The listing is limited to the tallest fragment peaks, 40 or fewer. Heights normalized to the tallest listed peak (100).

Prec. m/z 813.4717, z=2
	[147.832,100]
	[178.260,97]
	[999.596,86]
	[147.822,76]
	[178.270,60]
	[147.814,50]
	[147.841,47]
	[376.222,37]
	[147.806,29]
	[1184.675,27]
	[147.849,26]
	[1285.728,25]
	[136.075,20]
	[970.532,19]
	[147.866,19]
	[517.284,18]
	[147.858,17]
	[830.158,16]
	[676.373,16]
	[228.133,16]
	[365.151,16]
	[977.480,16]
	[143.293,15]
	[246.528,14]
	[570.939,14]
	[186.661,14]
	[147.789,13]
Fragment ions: 676.373 y6, 999.596 y9 +PLL, 1184.675 y11 +NA, 1285.728 y12 +T, 228.133 b3 +GGL
Sequence: GGLLTNAPLLFGPTVR
Match confidence: 90%
Alternative assignments: none
Calculated mass: 1624.9301 Da | Explained intensity: 19% | From protein: Small ribosomal subunit protein uS2m (MRPS2, A0A8I5NTG2) | Order taken from the database: G1-L3, N6-A7, P8-L10, F11-R16

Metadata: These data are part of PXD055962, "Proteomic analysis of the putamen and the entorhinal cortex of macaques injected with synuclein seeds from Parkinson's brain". Proteins were subjected to digestion with trypsin. Instrument used: Orbitrap Fusion Lumos. Fragmentation used: HCD.